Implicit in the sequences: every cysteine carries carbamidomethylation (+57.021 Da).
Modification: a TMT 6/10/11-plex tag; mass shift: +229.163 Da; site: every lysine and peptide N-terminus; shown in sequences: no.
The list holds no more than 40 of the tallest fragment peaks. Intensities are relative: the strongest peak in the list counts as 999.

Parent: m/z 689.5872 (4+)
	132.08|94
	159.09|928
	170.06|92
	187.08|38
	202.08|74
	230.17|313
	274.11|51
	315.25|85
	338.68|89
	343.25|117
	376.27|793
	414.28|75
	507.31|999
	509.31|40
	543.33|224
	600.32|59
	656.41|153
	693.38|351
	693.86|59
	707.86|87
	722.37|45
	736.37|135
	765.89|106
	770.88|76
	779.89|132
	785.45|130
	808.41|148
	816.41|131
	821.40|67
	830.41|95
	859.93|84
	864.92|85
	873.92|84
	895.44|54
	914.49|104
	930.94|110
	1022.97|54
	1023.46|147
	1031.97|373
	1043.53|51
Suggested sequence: IAELEEERSQGSTSNSDWMK
Confidence: firm, 99%
Formula: C110[13C]8H189N29[15N]2O42S
Calculated mass: 2754.3536 Da
Intensity explained: 89%
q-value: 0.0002
Source protein: Microtubule-associated protein 1B (Map1b, P14873)
Residues: 328-347
Observed mass: 2754.320 Da
Residues the ladder does not order: S9-Q10
Assignments:
y2 507.31
imm W 159.09
y1 376.27
b17++ 1031.97
y3 693.38
cleaved tag 230.17
b3 543.33
b4 656.41
y4 808.41
b17-NH3++ 1023.46
b11++ 736.37
b12++ 779.89
b5 785.45
b1 343.25
b15++ 930.94
b6 914.49
b13++ 830.41
y3-NH3++ 338.68
b10++ 707.86
b14-H2O++ 864.92
a1 315.25
b14++ 873.92
b12-H2O++ 770.88
b2 414.28
internal SN 202.08
b13-H2O++ 821.40
b8++ 600.32
b17-H2O++ 1022.97
y5 895.44
b7 1043.53

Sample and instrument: Taxon: Mus musculus. Conditions of this sample: run type: fraction series; material: striatum; mixed conditions: vehicle + L-dopa and sitagliptin + L-dopa; fraction: fraction 09. Protease used: trypsin. MS/MS on Orbitrap Exploris 240, fragmentation by HCD.